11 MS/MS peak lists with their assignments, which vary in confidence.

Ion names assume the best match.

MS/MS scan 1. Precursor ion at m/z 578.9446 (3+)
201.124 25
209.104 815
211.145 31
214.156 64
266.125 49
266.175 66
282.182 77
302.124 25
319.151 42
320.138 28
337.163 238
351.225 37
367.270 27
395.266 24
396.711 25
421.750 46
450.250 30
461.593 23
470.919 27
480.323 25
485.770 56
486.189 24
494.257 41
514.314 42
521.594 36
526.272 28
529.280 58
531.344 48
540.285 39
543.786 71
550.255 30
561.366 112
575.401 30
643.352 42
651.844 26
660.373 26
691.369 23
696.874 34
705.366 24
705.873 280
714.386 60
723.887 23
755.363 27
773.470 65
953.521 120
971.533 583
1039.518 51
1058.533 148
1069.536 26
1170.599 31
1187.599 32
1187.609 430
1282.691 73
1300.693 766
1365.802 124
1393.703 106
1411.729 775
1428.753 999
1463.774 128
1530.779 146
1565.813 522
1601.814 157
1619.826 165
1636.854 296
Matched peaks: {"y4": 531.344, "y4 2+": 266.175, "y6 +LE": 773.470, "b2 +AH": 209.104, "b3 +Q": 337.163, "b4 +I": 450.250, "y4-NH3": 514.314, "y5-NH3": 643.352, "y7-H3PO4 2+": 421.750, "y8-H3PO4": 971.533, "y9-H3PO4 2+": 543.786, "y10-H3PO4": 1187.609, "y11-H3PO4": 1300.693, "y12-H3PO4": 1428.753, "y12-NH3 2+": 755.363, "y13-H3PO4": 1565.813, "b3-H2O": 319.151, "b3-NH3": 320.138, "internal HQ": 266.125}
ID: AHQITDES(ph)LESTR(+6)R(+6) - firm
PTMs: phosphorylation on S8, a heavy SILAC label on R13 and a heavy SILAC label on R14
Calculated monoisotopic mass: 1733.8136 Da
Error: -1.0 ppm
Order not shown by the fragments: A1-H2, T5-S8, L9-E10, S11-R14

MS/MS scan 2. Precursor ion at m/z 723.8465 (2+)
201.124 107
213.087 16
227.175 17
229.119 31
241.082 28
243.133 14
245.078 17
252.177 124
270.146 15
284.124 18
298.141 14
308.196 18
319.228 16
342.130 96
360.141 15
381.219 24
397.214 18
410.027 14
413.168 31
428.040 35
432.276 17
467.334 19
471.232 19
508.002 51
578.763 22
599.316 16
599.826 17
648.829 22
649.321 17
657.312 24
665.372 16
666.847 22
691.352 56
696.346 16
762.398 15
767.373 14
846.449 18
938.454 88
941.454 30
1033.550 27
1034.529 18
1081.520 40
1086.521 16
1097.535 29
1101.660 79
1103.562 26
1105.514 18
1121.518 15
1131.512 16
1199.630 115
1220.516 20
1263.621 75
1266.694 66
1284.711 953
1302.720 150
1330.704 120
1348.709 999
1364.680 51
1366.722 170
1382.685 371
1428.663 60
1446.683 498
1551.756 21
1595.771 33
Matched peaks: {"y2 +AR(+6)": 252.177, "y3 +E": 381.219, "y9": 1220.516, "b2 +LL": 227.175, "b9-H3PO4": 1097.535, "b9-CH4SO": 1131.512, "parent": 1446.683}
ID: LLSFR(+6)S(ph)M(ox)EEAR(+6) - speculative; LLS(ph)FR(+6)SM(ox)EEAR(+6) - speculative
Too few site-determining ions to place the modification firmly.

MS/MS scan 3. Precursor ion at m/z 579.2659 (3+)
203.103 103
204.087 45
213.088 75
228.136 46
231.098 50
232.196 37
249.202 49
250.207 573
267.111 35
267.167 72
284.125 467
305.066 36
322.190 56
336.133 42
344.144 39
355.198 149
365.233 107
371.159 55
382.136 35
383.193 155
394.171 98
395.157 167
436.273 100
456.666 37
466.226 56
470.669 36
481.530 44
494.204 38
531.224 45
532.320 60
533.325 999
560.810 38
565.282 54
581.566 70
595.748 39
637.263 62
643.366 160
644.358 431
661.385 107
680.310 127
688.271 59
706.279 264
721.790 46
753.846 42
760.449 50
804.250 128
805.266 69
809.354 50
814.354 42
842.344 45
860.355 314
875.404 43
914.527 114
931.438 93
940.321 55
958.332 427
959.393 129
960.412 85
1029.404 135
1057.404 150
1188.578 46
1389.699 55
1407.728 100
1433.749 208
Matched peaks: {"y2 +VK(+4)": 250.207, "y3 +D": 365.233, "y4 +A": 436.273, "y5 +P": 533.325, "y5 2+": 267.167, "y6 +Q": 661.385, "y7 +V": 760.449, "y9 +PG": 914.527, "b2 +ET": 231.098, "y2-H2O": 232.196, "y6-H2O": 643.366, "y6-NH3": 644.358, "y6-H2O 2+": 322.190, "y11-H3PO4 2+": 560.810, "y14-H3PO4": 1407.728, "b2-H2O": 213.088, "b4-H2O": 371.159, "b6-H2O": 637.263, "b7-H2O": 804.250, "b9-H2O": 958.332, "b10-H2O": 1057.404, "a2": 203.103, "internal VQ": 228.136, "internal EH": 267.111, "internal PAD": 284.125, "internal HS(ph)": 305.066, "internal PADV": 383.193}
ID: ETGTEHS(ph)PGVQPADVK(+4) - good
PTMs: phosphorylation on S7 and a SILAC label on K16
Calculated monoisotopic mass: 1734.7764 Da
Error: -0.3 ppm
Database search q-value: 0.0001
Order not shown by the fragments: E1-T2, G3-S7, P8-G9, V15-K16

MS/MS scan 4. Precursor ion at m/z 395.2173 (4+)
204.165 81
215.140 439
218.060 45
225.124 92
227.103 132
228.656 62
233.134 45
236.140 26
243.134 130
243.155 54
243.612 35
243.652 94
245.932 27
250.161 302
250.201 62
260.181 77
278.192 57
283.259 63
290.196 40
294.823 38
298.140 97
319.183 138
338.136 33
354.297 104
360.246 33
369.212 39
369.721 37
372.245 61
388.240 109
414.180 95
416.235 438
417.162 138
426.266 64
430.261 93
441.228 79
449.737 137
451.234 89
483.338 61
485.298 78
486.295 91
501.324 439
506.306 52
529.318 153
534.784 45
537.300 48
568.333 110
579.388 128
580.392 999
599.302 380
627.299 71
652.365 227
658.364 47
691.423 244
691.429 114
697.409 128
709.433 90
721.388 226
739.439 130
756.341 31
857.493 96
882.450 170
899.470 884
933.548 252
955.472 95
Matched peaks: {"y2 +K(+4)K(+4)": 283.259, "y3 +A": 354.297, "y4 +E": 483.338, "y5 +P": 580.392, "y6 +E": 709.433, "b2 +SR(+6)": 250.161, "b3 +S(ph)": 417.162, "b5 +PL": 627.299, "b6 +E": 756.341, "y6-H2O": 691.423, "y8-H2O": 933.548, "b2-NH3": 233.134, "b3-H3PO4": 319.183, "b4-H3PO4": 416.235, "b5-H3PO4": 529.318, "b6-H3PO4": 658.364, "a5": 599.302, "internal PEA": 298.140, "internal PEAK(+4)": 430.261}
ID: SR(+6)S(ph)PLELEPEAK(+4)K(+4) - firm
PTMs: a heavy SILAC label on R2, phosphorylation on S3, a SILAC label on K12 and a SILAC label on K13
Calculated monoisotopic mass: 1576.8409 Da
Error: -0.5 ppm
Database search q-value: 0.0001
Order not shown by the fragments: S1-R2, P4-L5

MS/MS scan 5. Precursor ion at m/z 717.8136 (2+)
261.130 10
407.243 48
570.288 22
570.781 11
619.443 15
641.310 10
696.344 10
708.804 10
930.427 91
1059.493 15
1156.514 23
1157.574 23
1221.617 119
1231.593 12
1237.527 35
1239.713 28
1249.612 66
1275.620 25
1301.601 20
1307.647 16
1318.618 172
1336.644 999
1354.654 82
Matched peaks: {"b5": 641.310, "y6-H3PO4": 696.344, "y9-H3PO4": 1059.493, "y10-H3PO4": 1221.617, "y10-H2O": 1301.601, "b2-NH3": 261.130, "b8-H3PO4": 930.427, "b10-H3PO4": 1156.514, "parent-H2O 2+": 708.804}
ID: DR(+6)EPHGYS(ph)PER(+6) - firm
PTMs: a heavy SILAC label on R2, phosphorylation on S8 and a heavy SILAC label on R11
Calculated monoisotopic mass: 1433.6128 Da
Error: -0.1 ppm
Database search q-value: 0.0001
Order not shown by the fragments: D1-H5, G6-R11

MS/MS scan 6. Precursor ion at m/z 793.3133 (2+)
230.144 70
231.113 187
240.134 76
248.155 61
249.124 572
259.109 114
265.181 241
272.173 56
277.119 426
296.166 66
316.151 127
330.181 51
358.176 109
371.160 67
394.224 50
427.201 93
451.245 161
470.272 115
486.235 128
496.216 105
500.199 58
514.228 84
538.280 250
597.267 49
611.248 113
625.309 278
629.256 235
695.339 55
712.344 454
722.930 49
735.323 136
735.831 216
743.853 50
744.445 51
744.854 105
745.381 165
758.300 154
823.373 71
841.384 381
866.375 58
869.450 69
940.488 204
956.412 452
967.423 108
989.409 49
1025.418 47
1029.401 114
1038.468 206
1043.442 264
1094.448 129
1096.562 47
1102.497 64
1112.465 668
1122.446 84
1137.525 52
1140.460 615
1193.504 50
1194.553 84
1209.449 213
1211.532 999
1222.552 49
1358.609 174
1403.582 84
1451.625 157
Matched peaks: {"y2 +NK(+4)": 265.181, "y3 +E": 394.224, "y4 +G": 451.245, "y5 +S": 538.280, "y6 +S": 625.309, "y7 +S": 712.344, "y8 +E": 841.384, "y9 +D": 956.412, "y10 +S": 1043.442, "b2 +EF": 277.119, "y2-NH3": 248.155, "y8-H2O": 823.373, "y11-H3PO4": 1112.465, "y12-H3PO4": 1211.532, "y13-H3PO4": 1358.609, "b2-H2O": 259.109, "b3-H2O": 358.176, "a2": 249.124}
ID: EFVS(ph)SDESSSGENK(+4) - firm
PTMs: phosphorylation on S4 and a SILAC label on K14
Calculated monoisotopic mass: 1584.6130 Da
Error: -0.6 ppm
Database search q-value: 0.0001
Order not shown by the fragments: E1-F2, V3-S4, N13-K14

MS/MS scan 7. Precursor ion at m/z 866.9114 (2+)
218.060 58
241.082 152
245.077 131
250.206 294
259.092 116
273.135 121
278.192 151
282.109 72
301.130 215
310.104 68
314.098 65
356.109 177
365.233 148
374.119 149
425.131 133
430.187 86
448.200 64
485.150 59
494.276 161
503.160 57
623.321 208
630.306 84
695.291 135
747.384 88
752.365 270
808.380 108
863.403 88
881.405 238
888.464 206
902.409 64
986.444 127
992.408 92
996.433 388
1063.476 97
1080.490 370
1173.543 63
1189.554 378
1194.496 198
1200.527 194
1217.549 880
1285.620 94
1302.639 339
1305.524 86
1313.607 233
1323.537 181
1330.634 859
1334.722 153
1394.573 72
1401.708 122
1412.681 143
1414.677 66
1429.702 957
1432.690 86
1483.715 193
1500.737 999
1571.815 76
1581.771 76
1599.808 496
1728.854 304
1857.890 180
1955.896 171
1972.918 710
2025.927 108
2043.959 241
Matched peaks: {"y2 +PR(+6)": 278.192, "y9": 986.444, "y12 +SIV": 1285.620, "y13 +F": 1432.690, "b2 +HY": 301.130, "b3 +F": 448.200, "b6 +SIV": 747.384, "y9-H3PO4": 888.464, "y10-H3PO4 2+": 494.276, "y13-H3PO4": 1334.722, "y13-H2O": 1414.677, "b3-H2O": 430.187, "b5-H2O": 630.306, "a2": 273.135}
ID: HYFSIVPGNVSSS(ph)PR(+6) - tentative; HYFSIVPGNVS(ph)SSPR(+6) - speculative; HYFSIVPGNVSS(ph)SPR(+6) - speculative
Too few site-determining ions to place the modification firmly.

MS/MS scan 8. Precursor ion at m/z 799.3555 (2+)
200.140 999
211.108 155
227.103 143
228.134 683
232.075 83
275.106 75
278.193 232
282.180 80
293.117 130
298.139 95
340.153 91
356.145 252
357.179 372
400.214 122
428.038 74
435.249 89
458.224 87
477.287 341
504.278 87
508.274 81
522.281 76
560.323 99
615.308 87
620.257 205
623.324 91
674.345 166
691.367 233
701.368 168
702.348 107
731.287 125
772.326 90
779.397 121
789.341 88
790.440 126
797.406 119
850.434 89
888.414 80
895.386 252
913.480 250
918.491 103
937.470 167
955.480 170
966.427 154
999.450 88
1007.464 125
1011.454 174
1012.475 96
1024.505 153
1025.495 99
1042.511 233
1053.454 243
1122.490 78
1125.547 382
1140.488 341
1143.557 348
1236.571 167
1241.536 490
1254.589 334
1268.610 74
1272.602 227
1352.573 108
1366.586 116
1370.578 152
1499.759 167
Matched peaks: {"y5": 620.257, "y7 +FQ": 895.386, "y8 +A": 966.427, "y9 +S": 1053.454, "y10 +S": 1140.488, "y11 +T": 1241.536, "y12 +E": 1370.578, "b2 +NL": 228.134, "b3 +E": 357.179, "b4 +T": 458.224, "y4-H3PO4": 435.249, "y5-H3PO4": 522.281, "y6-NH3": 731.287, "y7-H3PO4": 797.406, "y9-H3PO4": 955.480, "y10-H3PO4": 1042.511, "y11-H3PO4": 1143.557, "y12-H3PO4": 1272.602, "y12-H2O": 1352.573, "b2-NH3": 211.108, "b3-NH3": 340.153, "a2": 200.140}
ID: NLETSSAFQSSS(ph)QK(+4) - fair; NLETSSAFQSS(ph)SQK(+4) - speculative
Too few site-determining ions to place the modification firmly.

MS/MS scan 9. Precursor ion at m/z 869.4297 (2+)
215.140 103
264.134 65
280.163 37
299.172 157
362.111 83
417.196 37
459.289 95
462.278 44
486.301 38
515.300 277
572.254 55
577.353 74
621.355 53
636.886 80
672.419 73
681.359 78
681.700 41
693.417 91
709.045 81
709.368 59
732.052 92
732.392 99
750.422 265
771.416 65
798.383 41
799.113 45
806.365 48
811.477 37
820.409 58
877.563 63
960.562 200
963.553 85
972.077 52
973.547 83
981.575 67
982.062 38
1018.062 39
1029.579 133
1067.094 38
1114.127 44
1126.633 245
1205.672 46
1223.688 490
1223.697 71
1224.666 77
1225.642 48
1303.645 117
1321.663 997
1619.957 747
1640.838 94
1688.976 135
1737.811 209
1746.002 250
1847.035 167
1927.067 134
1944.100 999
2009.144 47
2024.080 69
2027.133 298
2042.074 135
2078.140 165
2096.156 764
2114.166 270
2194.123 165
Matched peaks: {"y4": 459.289, "y7 +PHG": 750.422, "y9 +PL": 960.562, "y12 +PPS(ph)": 1321.663, "b2 +TL": 215.140, "b4 +SD": 417.196, "y10-H3PO4": 1029.579, "y11-H3PO4": 1126.633, "y12-H3PO4": 1223.688, "y12-H2O": 1303.645, "internal PPS(ph)": 362.111}
ID: TLSDPPS(ph)PLPHGPPNK(+4) - good
PTMs: phosphorylation on S7 and a SILAC label on K16
Calculated monoisotopic mass: 1736.8437 Da
Error: +0.7 ppm
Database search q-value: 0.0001
Order not shown by the fragments: T1-L2, S3-D4, P5-S7, P8-L9, P10-G12, P13-K16

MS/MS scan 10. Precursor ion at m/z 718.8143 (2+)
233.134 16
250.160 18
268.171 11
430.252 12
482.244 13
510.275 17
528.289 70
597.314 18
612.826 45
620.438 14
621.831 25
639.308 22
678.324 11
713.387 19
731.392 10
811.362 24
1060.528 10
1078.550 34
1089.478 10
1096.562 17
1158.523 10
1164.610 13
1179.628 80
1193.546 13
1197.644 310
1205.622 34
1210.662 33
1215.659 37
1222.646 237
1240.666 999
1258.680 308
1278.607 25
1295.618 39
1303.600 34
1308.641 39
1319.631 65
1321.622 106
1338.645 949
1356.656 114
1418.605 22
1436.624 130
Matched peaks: {"y2 +SR(+6)": 268.171, "y4 +PY": 528.289, "b2 +SR(+6)": 250.160, "y4-H2O": 510.275, "y5-H3PO4": 597.314, "y8-H3PO4": 1089.478, "b2-NH3": 233.134, "b4-H3PO4": 482.244, "b6-H3PO4": 811.362, "b9-H3PO4": 1158.523, "parent": 1436.624}
ID: SR(+6)YS(ph)R(+6)S(ph)PYSR(+6) - good
PTMs: a heavy SILAC label on R2, phosphorylation on S4, a heavy SILAC label on R5, phosphorylation on S6 and a heavy SILAC label on R10
Calculated monoisotopic mass: 1435.6145 Da
Error: -0.3 ppm
Order not shown by the fragments: S1-R2, Y3-S6, P7-Y8, S9-R10

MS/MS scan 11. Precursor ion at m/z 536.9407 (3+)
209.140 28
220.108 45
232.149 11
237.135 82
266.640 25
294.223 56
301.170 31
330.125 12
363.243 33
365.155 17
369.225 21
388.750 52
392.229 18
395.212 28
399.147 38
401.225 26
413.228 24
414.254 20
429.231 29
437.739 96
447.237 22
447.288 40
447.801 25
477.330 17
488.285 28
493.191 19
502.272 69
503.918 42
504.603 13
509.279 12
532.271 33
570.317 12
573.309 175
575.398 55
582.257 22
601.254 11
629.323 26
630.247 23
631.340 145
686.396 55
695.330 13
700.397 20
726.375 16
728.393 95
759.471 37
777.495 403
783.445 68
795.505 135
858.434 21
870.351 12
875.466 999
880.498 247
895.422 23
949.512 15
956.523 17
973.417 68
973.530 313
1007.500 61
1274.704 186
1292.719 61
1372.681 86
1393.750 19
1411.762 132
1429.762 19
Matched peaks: {"y3 +GYR(+6)": 401.225, "y4 +T": 502.272, "y5 +A": 573.309, "y6 +L": 686.396, "y7 +P": 783.445, "y7 2+": 392.229, "y8 +P": 880.498, "y11 +YR(+6)S(ph)": 1372.681, "y12 3+ +H": 503.918, "b2 +VH": 237.135, "y9-H3PO4": 949.512, "y11-H3PO4": 1274.704, "y12-H3PO4": 1411.762, "b5-H3PO4": 631.340, "b6-H3PO4": 728.393, "b7-H3PO4 2+": 413.228, "a2": 209.140, "internal YR(+6)S(ph)": 493.191, "internal HYR(+6)S(ph)": 630.247}
ID: VHYR(+6)S(ph)PPLATGYR(+6) - firm
PTMs: a heavy SILAC label on R4, phosphorylation on S5 and a heavy SILAC label on R13
Calculated monoisotopic mass: 1607.8012 Da
Error: -0.6 ppm
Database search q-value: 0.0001
Order not shown by the fragments: Y3-S5, G11-R13

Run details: The sample was taken from Homo sapiens. Proteins were proteolysed with trypsin. For these measurements the instrument was Q Exactive HF-X. Processing: isotope clusters collapsed and converted to charge 1; other peaks left as measured.